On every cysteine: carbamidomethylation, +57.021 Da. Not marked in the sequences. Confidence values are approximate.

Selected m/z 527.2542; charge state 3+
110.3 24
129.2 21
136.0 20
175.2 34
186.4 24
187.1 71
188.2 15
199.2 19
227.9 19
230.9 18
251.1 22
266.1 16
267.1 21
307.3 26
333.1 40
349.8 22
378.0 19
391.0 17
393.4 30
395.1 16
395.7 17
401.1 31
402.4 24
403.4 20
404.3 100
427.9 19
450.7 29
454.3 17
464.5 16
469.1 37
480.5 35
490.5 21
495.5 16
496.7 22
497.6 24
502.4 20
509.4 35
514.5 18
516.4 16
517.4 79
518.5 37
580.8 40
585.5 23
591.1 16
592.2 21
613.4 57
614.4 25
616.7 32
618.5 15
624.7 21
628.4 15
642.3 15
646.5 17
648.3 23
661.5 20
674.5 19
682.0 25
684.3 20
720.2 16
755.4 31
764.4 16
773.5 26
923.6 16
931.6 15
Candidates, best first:
#1 QRFGSDDQEIASAR | 99%
Theoretical neutral mass: 1578.7386 Da
Precursor error: +1.3 ppm
Matched intensity: 22%
Bond coverage: 5 of 13
From protein: Uncharacterized protein (BK022_06325, A0A1S1P7X4)
Position in protein: 45-58
Precursor neutral mass: 1578.741 Da
Annotated peaks: [(175.2, "y1"), (333.1, "y3"), (404.3, "y4 or a3"), (517.4, "y5"), (518.5, "y5 M+1"), (624.7, "b11²⁺"), (628.4, "y6-H2O"), (646.5, "y6"), (648.3, "y12²⁺")]

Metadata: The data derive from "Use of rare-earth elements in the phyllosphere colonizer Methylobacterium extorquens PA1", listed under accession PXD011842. Taxonomy: Methylorubrum extorquens PA1. Sample conditions: strain: PA1; material: bacterial cells; setting: in planta (Arabidopsis thaliana phyllosphere). Digestion was done with trypsin. Instrument used: Orbitrap Fusion. Fragmentation used: HCD. Fragment masses are of low resolution, good to about 0.5 m/z.